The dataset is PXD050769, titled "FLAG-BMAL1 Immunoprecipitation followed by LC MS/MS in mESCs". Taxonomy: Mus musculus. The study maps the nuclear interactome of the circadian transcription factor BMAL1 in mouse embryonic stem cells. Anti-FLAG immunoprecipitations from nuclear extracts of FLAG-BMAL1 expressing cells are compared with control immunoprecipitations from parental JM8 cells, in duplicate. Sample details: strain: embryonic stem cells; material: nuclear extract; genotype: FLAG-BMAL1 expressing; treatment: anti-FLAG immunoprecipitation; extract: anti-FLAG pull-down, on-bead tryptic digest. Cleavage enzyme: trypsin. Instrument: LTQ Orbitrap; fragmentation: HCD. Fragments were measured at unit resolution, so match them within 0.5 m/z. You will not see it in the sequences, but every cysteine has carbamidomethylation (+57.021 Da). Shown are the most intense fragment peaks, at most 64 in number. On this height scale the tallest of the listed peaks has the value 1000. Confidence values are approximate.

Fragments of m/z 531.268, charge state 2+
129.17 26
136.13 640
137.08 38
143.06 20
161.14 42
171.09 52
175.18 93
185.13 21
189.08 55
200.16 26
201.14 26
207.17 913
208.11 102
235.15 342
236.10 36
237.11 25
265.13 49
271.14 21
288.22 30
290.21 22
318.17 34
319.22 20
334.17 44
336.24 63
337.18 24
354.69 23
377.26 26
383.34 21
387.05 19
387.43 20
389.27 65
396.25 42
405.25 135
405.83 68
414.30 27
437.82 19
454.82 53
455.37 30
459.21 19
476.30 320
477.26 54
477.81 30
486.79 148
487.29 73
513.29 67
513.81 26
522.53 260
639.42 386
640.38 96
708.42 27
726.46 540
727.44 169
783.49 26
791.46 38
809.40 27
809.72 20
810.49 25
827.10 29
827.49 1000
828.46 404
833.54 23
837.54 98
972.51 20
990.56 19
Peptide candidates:
  AYTSYSTLR (0.99)
Mods: none; Elemental formula: C47H72N12O16; Order not fixed by the main ion series: none
Interpreted peaks:
ion	m/z
imm Y	136.13
y1	175.18
a2	207.17
b2	235.15
y2-NH3	271.14
y2	288.22
b3-H2O	318.17
b3	336.24
y3	389.27
b4-H2O	405.25
y7(2+)	414.30
y4	476.30
y4 isotope	477.26
y8-H2O(2+)	486.79
precursor-H2O(2+)	522.53
y5	639.42
y5 isotope	640.38
y6-H2O	708.42
y6	726.46
y6 isotope	727.44
y7-H2O	809.40
y7	827.49
y7 isotope	828.46
y8-H2O	972.51
y8	990.56